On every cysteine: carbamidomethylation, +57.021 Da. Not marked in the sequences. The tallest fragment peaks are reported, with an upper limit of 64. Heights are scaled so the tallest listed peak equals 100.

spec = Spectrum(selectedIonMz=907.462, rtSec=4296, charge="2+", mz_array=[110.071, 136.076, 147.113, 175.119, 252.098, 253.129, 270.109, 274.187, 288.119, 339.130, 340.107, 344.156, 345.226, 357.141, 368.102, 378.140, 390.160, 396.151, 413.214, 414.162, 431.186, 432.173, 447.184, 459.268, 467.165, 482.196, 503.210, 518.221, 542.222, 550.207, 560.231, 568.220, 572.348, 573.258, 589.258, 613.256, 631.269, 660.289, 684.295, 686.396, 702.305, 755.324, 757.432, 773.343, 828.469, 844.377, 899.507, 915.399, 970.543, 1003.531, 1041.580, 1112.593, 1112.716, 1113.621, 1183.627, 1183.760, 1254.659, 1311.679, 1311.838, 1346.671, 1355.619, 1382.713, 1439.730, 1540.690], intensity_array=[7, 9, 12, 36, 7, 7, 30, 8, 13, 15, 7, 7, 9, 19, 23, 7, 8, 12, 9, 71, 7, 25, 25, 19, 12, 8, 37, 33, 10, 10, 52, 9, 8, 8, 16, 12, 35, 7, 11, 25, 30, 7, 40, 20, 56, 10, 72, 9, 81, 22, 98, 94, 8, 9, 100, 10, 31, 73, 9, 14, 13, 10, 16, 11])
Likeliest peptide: [Acetyl]-ASSSGAGAAAAAAAANLNAVR
Estimated confidence: 99%
Mods: acetylation on the N-terminus
Molecular formula: C73H124N26O28
Bonds covered: 17 of 20
Source protein: Mitotic-spindle organizing protein 1 (MZT1, Q08AG7)
Location: 2-22
Species: Homo sapiens
Peak assignments:
- 175.119: y1
- 274.187: y2
- 345.226: y3
- 459.268: y4
- 572.348: y5
- 686.396: y6
- 757.432: y7
- 828.469: y8
- 899.507: y9
- 970.543: y10
- 1041.580: y11
- 288.119: b3
- 432.173: b5
- 503.210: b6
- 560.231: b7
- 631.269: b8
- 702.305: b9
- 773.343: b10
- 844.377: b11
- 270.109: b3-18
- 357.141: b4-18
- 414.162: b5-18
- 542.222: b7-18
- 613.256: b8-18
- 684.295: b9-18
- 413.214: ANLN internal

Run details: Material from Homo sapiens was analysed. The sample: clinical group: histologically normal; time: fetal; material: placenta; extract: basic reversed-phase peptide fractionation; method: basic reversed-phase fractionation, LTQ Orbitrap Elite; fraction: 10. Digestion protease: trypsin. Dissociation method: HCD.